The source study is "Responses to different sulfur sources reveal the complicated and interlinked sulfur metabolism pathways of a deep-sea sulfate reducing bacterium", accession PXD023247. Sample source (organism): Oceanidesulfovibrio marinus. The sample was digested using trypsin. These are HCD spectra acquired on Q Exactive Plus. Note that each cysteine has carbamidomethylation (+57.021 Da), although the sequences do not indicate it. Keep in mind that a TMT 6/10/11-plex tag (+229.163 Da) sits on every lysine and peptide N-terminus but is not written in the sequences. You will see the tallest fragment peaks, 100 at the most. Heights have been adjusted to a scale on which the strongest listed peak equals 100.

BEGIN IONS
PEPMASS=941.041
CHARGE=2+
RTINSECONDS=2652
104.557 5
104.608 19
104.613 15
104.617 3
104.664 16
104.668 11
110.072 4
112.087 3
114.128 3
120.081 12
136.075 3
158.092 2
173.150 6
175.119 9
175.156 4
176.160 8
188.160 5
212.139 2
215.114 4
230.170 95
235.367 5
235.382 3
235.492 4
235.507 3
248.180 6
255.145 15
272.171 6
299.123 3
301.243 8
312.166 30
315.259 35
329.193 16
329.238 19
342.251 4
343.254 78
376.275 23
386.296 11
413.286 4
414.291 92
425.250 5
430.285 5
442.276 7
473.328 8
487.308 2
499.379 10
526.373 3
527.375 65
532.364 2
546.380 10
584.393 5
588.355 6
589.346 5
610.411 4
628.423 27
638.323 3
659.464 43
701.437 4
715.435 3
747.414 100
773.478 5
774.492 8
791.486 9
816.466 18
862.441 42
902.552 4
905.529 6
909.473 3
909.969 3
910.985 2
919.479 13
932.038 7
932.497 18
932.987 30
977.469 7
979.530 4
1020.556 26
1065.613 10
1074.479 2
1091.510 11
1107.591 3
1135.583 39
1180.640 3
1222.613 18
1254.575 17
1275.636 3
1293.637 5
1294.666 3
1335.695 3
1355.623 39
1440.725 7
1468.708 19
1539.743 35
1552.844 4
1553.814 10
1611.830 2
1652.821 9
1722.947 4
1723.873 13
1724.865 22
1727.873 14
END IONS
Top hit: VTGTLDYGADLGLK (0.90)
Mods: only the fixed ones | Elemental formula: C79[13C]8H143N17[15N]2O26 | Calculated monoisotopic mass: 1880.0661 Da | Matched intensity: 21% | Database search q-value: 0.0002
Peak assignments: 230.170 -> whole tag; 659.464 -> y4; 376.275 -> y1; 329.238 -> b1; 1222.613 -> b10; 816.466 -> b6; 546.380 -> y3; 1065.613 -> y8; 774.492 -> y5; 301.243 -> a1; 932.038 -> precursor-H2O^2; 588.355 -> b4; 430.285 -> b2; 701.437 -> b5; 1552.844 -> y13; 979.530 -> b7; 902.552 -> y7; 136.075 -> imm(Y); 1180.640 -> y9; 1107.591 -> b9; 1335.695 -> b11; 487.308 -> b3
Looks chimeric with: LAITYNDDGTFIGPR (2+), giving 175.119 -> y1; 272.171 -> y2; 329.193 -> y3; 414.291 -> b2; 442.276 -> y4; 527.375 -> b3; 589.346 -> y5; 628.423 -> b4; 747.414 -> y7; 791.486 -> b5; 862.441 -> y8; 905.529 -> b6; 977.469 -> y9; 1020.556 -> b7; 1091.510 -> y10; 1135.583 -> b8; 1254.575 -> y11; 1355.623 -> y12; 1440.725 -> b11; 1468.708 -> y13; 1539.743 -> y14